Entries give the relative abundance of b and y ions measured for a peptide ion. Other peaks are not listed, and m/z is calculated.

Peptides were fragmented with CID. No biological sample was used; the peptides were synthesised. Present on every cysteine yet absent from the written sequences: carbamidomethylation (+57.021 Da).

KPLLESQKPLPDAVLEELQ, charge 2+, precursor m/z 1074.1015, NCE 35
452.323 = 2 <b4> | 518.246 = 1 <y4> | 581.366 = 6 <b5> | 631.330 = 4 <y5> | 668.398 = 3 <b6> | 730.398 = 1 <y6> | 758.940 = 5 <b14^2> | 796.456 = 11 <b7> | 801.435 = 6 <y7> | 815.482 = 10 <b15^2>
880.004 = 19 <b16^2> | 924.551 = 25 <b8> | 944.525 = 47 <b17^2> | 961.528 = 3 <y17^2> | 1001.067 = 100 <b18^2> | 1010.054 = 4 <y18^2> | 1013.515 = 13 <y9> | 1021.604 = 2 <b9> | 1134.688 = 25 <b10> | 1223.652 = 14 <y11>
1346.768 = 17 <b12> | 1351.747 = 5 <y12> | 1417.805 = 4 <b13> | 1516.873 = 13 <b14> | 1566.837 = 7 <y14> | 1629.957 = 5 <b15> | 1695.880 = 2 <y15> | 1759.000 = 2 <b16> | 1808.964 = 3 <y16> | 1922.048 = 2 <y17>

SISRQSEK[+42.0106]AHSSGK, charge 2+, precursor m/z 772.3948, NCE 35
288.155 = 4 <b3> | 291.166 = 18 <y3> | 378.198 = 60 <y4> | 444.257 = 14 <b4> | 479.751 = 27 <b8^2> | 486.741 = 7 <y9^2> | 515.257 = 50 <y5> | 572.315 = 12 <b5> | 583.799 = 40 <b10^2> | 586.294 = 21 <y6>
627.315 = 41 <b11^2> | 628.821 = 4 <y11^2> | 659.347 = 15 <b6> | 670.831 = 17 <b12^2> | 699.342 = 66 <b13^2> | 756.400 = 41 <y7> | 788.390 = 49 <b7> | 885.442 = 3 <y8> | 958.495 = 67 <b8> | 972.474 = 17 <y9>
1029.532 = 100 <b9> | 1100.533 = 5 <y10> | 1166.591 = 89 <b10> | 1253.623 = 24 <b11> | 1340.655 = 2 <b12> | 1343.666 = 8 <y12>

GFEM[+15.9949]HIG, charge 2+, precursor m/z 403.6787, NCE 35
189.123 = 2 <y2> | 205.097 = 43 <b2> | 301.634 = 9 <y5^2> | 326.182 = 15 <y3> | 334.140 = 6 <b3> | 366.163 = 22 <b6^2> | 375.168 = 13 <y6^2> | 473.218 = 24 <y4> | 481.175 = 3 <b4> | 602.260 = 100 <y5>
618.234 = 4 <b5>

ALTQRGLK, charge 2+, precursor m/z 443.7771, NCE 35
147.113 = 12 <y1> | 185.128 = 19 <b2> | 260.197 = 2 <y2> | 286.176 = 6 <b3> | 301.193 = 2 <y5^2> | 317.218 = 8 <y3> | 351.716 = 100 <y6^2> | 370.724 = 5 <b7^2> | 408.259 = 45 <y7^2> | 414.235 = 3 <b4>
473.319 = 9 <y4> | 570.336 = 11 <b5> | 601.378 = 18 <y5> | 627.357 = 7 <b6> | 702.426 = 90 <y6> | 740.441 = 67 <b7>